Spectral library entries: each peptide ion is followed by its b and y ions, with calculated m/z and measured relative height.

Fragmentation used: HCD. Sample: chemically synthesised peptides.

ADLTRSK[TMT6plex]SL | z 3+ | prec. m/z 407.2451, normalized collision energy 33
132.102 3 y1
187.071 8 b2
410.266 6 y5 2+
460.790 50 y6 2+
501.301 2 b7 2+
517.332 100 y7 2+
544.817 3 b8 2+
574.845 70 y8 2+
663.424 7 y4

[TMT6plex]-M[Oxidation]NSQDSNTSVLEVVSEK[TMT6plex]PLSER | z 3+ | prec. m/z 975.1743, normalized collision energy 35
175.119 59 y1
304.162 8 y2
377.206 13 b1
391.194 13 y3
479.798 32 y6 2+
491.249 7 b2
544.319 6 y7 2+
578.281 10 b3
587.835 15 y8 2+
601.330 82 y5
637.369 20 y9 2+
686.904 27 y10 2+
706.339 24 b4
751.425 13 y11 2+
807.967 20 y12 2+
821.366 27 b5
857.501 15 y13 2+
901.017 9 y14 2+
908.398 16 b6
958.588 27 y6
1022.441 12 b7
1052.078 28 y17 2+
1087.631 20 y7
1123.489 8 b8
1174.663 100 y8
1210.521 11 b9
1217.137 9 y20 2+
1273.731 83 y9
1309.589 10 b10
1372.800 53 y10
1501.842 61 y11
1614.926 50 y12
1713.995 10 y13
1801.027 13 y14

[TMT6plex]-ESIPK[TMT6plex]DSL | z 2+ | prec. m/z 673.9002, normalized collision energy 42
132.102 2 y1
219.134 4 y2
359.213 32 b1
446.245 100 b2
507.323 7 b5 2+
559.329 58 b3
564.837 39 b6 2+
608.353 6 b7 2+
691.419 7 y4
788.472 96 y5
901.556 8 y6
988.588 6 y7

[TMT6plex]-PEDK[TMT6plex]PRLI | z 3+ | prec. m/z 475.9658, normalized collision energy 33
132.102 7 y1
245.186 6 y2
428.303 100 y5 2+
456.266 16 b2
464.779 68 b4 2+
485.816 16 y6 2+
498.340 12 y4
513.305 8 b5 2+
550.337 3 y7 2+
571.292 63 b3

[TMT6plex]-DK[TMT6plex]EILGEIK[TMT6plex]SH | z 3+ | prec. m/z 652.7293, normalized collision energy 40
156.077 100 y1
243.109 22 y2
300.687 2 y3 2+
345.197 31 b1
351.731 7 b2 2+
357.229 1 y4 2+
416.252 67 b3 2+
450.261 2 y6 2+
472.794 27 b4 2+
529.337 13 b5 2+
557.847 12 b6 2+
600.367 15 y3
622.369 29 b7 2+
678.911 5 b8 2+
702.455 3 b2
713.451 8 y4
806.495 5 y10 2+
831.498 14 b3
842.493 2 y5
857.540 5 b9 2+
899.515 16 y6
944.582 5 b4
1012.599 7 y7
1057.666 3 b5
1114.687 2 b6
1125.683 2 y8
1243.730 6 b7
1356.814 2 b8

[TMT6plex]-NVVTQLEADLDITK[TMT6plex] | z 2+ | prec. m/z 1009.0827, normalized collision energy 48
344.213 100 b1
376.276 18 y1
443.282 57 b2
477.323 15 y2
542.350 27 b3
590.407 11 y3
643.398 10 b4
705.434 2 y4
771.456 10 b5
818.518 2 y5
884.540 2 b6
1013.583 1 b7

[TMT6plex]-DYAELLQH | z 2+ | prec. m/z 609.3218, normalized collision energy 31
156.077 72 y1
284.135 8 y2
345.197 6 b1
397.219 4 y3
508.260 7 b2
510.303 3 y4
579.298 12 b3
708.340 78 b4
821.424 100 b5
934.508 67 b6
1062.567 45 b7

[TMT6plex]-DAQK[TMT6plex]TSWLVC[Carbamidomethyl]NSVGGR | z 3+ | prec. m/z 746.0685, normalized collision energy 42
159.092 36 immonium W
175.119 89 y1
232.140 9 y2
289.162 31 y3
345.197 100 b1
388.230 50 y4
416.234 47 b2
451.279 24 b4 2+
475.262 26 y5
501.803 23 b5 2+
544.293 37 b3
545.319 94 b6 2+
589.305 22 y6
638.359 81 b7 2+
694.901 69 b8 2+
744.435 37 b9 2+
749.336 42 y7
848.404 46 y8
946.504 11 y15 2+
961.488 35 y9
1147.568 15 y10
1234.600 11 y11

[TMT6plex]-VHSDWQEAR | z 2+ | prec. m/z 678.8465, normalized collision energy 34
175.119 70 y1
246.156 56 y2
329.239 49 b1
334.682 11 b4 2+
375.199 4 y3
427.722 6 b5 2+
466.298 20 b2
491.751 14 b6 2+
503.257 5 y4
514.731 12 y8 2+
553.330 8 b3
556.272 9 b7 2+
591.791 5 b8 2+
668.357 66 b4
689.337 100 y5
804.363 10 y6
854.436 13 b5
891.396 27 y7
982.494 15 b6
1028.454 56 y8
1111.537 20 b7
1182.574 16 b8

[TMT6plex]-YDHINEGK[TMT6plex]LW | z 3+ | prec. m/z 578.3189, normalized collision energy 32
205.097 7 y1
318.181 4 y2
323.163 40 b3 2+
379.705 15 b4 2+
431.255 1 y5 2+
436.727 32 b5 2+
488.277 1 y6 2+
501.248 12 b6 2+
508.260 40 b2
529.759 7 b7 2+
613.348 1 y8 2+
645.319 100 b3
675.439 8 y3
708.388 6 b8 2+
732.461 40 y4
758.403 15 b4
764.930 3 b9 2+
861.503 30 y5
975.546 49 y6
1001.489 2 b6
1088.630 3 y7